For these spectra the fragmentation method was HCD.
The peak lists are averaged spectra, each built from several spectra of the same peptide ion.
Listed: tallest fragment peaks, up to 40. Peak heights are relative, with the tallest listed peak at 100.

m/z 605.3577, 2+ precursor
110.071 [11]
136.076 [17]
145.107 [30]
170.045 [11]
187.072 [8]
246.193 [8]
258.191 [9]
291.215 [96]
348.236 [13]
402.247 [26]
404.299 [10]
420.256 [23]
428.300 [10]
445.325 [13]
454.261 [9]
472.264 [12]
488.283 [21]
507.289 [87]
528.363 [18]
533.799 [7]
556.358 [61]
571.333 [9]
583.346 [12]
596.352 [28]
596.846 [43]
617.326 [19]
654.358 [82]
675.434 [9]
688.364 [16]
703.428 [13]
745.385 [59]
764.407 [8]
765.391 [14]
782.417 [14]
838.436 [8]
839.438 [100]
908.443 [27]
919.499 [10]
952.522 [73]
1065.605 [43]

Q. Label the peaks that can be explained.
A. 291.215 = y1+ | 420.256 = y2+ | 507.289 = y3+ | 654.358 = y4+ | 782.417 = y5+ | 839.438 = y6+ | 952.522 = y7+ | 258.191 = b1+ | 428.300 = b3+ | 556.358 = b4+ | 703.428 = b5+ | 919.499 = b7+ | 402.247 = y2-H2O+ | 764.407 = y5-H2O+ | 765.391 = y5-NH3+ | 528.363 = a4+ | 675.434 = a5+ | 596.352 = p-H2O++ | 596.846 = p-NH3++ | 145.107 = cleaved tag

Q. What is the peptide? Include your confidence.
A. (+144.10)-LLGQFSEK(+144.10)
Estimated probability: 0.99

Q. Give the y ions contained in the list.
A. y1, y2, y3, y4, y5, y6 and y7.

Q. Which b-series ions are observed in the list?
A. b1, b3, b4, b5 and b7.

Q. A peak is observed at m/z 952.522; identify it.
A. Assignment for m/z 952.522: y7+, i.e. the last 7 residues (LGQFSEK), charge 1+.